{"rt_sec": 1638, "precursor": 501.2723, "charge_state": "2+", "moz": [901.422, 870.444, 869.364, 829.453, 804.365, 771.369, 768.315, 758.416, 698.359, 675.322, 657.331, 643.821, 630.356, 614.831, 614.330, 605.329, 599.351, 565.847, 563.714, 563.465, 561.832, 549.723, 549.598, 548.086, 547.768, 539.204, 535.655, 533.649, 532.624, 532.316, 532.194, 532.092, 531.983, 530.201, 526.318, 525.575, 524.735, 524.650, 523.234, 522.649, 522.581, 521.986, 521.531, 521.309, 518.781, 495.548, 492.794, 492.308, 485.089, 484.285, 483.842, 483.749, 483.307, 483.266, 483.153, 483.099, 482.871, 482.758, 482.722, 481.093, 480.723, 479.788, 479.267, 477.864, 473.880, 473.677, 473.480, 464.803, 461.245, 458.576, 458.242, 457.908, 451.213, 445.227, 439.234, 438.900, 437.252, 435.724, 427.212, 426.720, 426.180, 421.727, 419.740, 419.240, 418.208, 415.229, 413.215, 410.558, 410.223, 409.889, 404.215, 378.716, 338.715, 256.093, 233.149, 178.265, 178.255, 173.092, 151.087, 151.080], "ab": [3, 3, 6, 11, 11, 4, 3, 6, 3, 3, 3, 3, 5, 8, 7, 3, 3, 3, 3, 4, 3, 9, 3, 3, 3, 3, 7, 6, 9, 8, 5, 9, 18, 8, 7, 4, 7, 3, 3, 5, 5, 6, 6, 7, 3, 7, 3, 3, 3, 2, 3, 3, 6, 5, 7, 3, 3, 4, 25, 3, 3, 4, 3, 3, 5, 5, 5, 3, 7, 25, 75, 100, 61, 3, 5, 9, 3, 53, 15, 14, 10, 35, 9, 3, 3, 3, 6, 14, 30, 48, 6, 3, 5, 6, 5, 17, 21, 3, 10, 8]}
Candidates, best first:
#1 TAAQERNVL - highly likely
Explained intensity: 13% | Cleavages seen: 6 of 8 | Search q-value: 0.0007 | Species: Homo sapiens | Precursor neutral mass: 1000.530 Da | Order taken from the database: T1-A2, E5-R6
Fragment ions: 435.72 [b8^2] | 427.21 [b8-NH3^2] | 426.72 [b8-H2O^2] | 829.45 [y7] | 758.42 [y6] | 630.36 [y5] | 771.37 [b7] | 415.23 [y7^2] | 173.09 [b2] | 870.44 [b8] | 657.33 [b6] | 484.29 [y4-NH3]

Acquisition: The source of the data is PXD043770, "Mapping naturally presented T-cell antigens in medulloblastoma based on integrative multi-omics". This sample is of Homo sapiens origin. Immunopeptidomics atlas of medulloblastoma: HLA class I and class II peptides were immunoprecipitated from tumors of patients and sequenced by LC-MS/MS to find tumor-associated antigens, compared against a benign immunopeptidome database and integrated with transcriptomic and epigenetic data. Each tumor gives HLA class I and, for some, class II eluates, often with repeated injections. Sample details: material: brain tumor tissue; clinical group: medulloblastoma; extract: HLA class I immunoprecipitation (W6/32). The peptides were measured without protease digestion. The peptide ions were fragmented by CID; the mass spectrometer was Orbitrap Fusion Lumos.